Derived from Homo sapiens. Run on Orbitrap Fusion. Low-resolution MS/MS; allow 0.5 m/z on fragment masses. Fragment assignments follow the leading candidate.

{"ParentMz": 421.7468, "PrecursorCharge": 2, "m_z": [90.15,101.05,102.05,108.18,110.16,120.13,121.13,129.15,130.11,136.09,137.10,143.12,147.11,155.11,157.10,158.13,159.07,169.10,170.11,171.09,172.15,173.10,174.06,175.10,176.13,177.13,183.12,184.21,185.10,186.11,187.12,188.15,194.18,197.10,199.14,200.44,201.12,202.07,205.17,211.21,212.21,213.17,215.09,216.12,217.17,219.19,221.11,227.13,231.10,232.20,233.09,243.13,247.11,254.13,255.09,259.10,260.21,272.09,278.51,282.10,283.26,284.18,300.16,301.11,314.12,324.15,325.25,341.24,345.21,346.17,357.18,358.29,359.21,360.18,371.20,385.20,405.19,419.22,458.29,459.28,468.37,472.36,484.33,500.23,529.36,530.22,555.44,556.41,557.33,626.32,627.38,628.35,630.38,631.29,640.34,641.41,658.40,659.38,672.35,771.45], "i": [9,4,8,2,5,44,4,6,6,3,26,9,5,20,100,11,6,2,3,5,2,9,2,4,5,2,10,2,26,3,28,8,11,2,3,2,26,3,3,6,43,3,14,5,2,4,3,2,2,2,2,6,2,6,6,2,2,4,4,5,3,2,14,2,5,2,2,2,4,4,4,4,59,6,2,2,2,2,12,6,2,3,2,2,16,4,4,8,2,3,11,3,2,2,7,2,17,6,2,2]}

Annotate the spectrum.
155.11: y1 +K[Label:13C(6)15N(2)]; 212.21: y2 +G; 359.21: y3 +F; 458.29: y4 +V; 529.36: y5 +A; 658.40: y6 +E; 185.10: b2 +AL; 314.12: b3 +E; 385.20: b4 +A; 484.33: b5 +V; 137.10: y1-H2O; 194.18: y2-H2O; 341.24: y3-H2O; 640.34: y6-H2O; 157.10: a2; 120.13: imm(F); 360.18: y3 iso1; 530.22: y5 iso1; 659.38: y6 iso1

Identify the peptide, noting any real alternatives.
ALEAVFGK[Label:13C(6)15N(2)]
Match probability: 99%

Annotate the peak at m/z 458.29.
Peak m/z 458.29 -> y4: the last 4 residues (VFGK), charge 1+.

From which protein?
RNA-binding motif protein, X chromosome (RBMX, P38159), residues 23 to 30.

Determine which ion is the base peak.
The signal at m/z 157.10 corresponds to a2, namely the first 2 residues (AL), charge 1+, minus CO.